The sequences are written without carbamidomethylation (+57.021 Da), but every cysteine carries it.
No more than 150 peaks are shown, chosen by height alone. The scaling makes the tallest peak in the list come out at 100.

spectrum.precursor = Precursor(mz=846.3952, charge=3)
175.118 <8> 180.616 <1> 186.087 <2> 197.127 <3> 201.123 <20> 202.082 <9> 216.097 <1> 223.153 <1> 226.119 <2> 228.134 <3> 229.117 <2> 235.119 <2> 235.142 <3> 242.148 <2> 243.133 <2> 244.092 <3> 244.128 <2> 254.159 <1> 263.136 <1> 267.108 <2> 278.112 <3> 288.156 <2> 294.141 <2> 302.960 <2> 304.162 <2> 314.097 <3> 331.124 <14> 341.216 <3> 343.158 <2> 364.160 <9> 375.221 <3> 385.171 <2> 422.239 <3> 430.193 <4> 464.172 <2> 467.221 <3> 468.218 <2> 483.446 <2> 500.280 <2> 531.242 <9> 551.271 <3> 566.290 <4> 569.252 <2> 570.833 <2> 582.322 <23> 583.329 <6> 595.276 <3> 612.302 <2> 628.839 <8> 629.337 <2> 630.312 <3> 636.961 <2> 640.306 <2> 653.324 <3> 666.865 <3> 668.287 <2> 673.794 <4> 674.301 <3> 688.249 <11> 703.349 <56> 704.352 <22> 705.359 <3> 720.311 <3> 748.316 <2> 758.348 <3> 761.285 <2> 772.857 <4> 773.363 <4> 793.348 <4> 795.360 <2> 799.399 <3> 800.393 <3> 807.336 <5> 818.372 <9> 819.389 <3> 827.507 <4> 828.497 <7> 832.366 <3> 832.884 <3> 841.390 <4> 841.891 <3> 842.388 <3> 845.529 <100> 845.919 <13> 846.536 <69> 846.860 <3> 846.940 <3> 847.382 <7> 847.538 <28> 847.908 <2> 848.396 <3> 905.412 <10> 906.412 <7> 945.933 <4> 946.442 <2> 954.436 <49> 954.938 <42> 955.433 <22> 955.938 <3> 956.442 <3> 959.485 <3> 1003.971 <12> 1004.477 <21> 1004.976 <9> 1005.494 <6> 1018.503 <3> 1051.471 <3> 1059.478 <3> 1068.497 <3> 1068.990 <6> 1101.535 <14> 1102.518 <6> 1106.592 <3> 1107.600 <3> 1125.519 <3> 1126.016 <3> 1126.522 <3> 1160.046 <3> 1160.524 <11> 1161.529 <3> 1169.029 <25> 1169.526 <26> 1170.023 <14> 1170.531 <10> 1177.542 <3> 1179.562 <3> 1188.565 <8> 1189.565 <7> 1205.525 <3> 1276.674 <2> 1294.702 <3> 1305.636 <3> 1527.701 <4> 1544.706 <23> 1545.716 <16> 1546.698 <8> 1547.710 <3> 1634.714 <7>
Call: SISNEVPEHPCVSPVSN(+0.98)HVYER
P(correct): 0.99
Chemical formula: C108H165N31O38S
Precursor error: -0.6 ppm
Intensity explained: 56%
Protein match: Pre-mRNA-processing factor 19 (PRPF19, Q9UMS4)
Location: 6-27
Precursor neutral mass: 2536.164 Da
Residues the ladder does not order: S1-I2, P7-E8, P10-V12
Interpreted peaks: 175.118 = y1, 197.127 = internal VP, 201.123 = b2, 202.082 = internal SN, 216.097 = internal NE-CO, 229.117 = internal EV, 235.119 = internal HP, 244.092 = internal NE, 267.108 = internal EH, 288.156 = b3, 304.162 = y2, 331.124 = internal SNE, 343.158 = internal NEV, 364.160 = internal PEH, 385.171 = b4-NH3, 430.193 = internal SNEV, 467.221 = y3, 531.242 = b5, 551.271 = y9^2, 566.290 = y4, 612.302 = b6-H2O, 630.312 = b6, 703.349 = y5, 704.352 = y5 M+1, 705.359 = y5 M+2, 720.311 = internal PEHPCV, 758.348 = b14-H2O^2, 772.857 = y13^2, 773.363 = y13^2 M+1, 818.372 = y6, 832.884 = y14-NH3^2, 841.390 = y14^2, 841.891 = y14^2 M+1, 842.388 = y14^2 M+2, 905.412 = y7, 906.412 = y7 M+1, 945.933 = y16-NH3^2, 946.442 = y16-NH3^2 M+1, 954.436 = y16^2, 954.938 = y16^2 M+1, 955.433 = y16^2 M+2, 955.938 = y16^2 M+3, 1003.971 = y17^2, 1004.477 = y8, 1059.478 = y18-H2O^2, 1068.497 = y18^2, 1068.990 = y18^2 M+1, 1101.535 = y9, 1125.519 = y19^2, 1126.016 = y19^2 M+1, 1126.522 = y19^2 M+2, 1160.046 = y20-H2O^2, 1160.524 = y20-NH3^2, 1169.029 = y20^2, 1169.526 = y20^2 M+1, 1170.023 = y20^2 M+2, 1170.531 = y20^2 M+3, 1188.565 = y10, 1189.565 = y10 M+1, 1527.701 = y13-NH3, 1544.706 = y13, 1545.716 = y13 M+1

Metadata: This one is from Homo sapiens. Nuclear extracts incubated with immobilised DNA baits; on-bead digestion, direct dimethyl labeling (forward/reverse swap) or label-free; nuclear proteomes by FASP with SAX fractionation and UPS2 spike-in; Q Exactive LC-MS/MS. Fragmentation: HCD.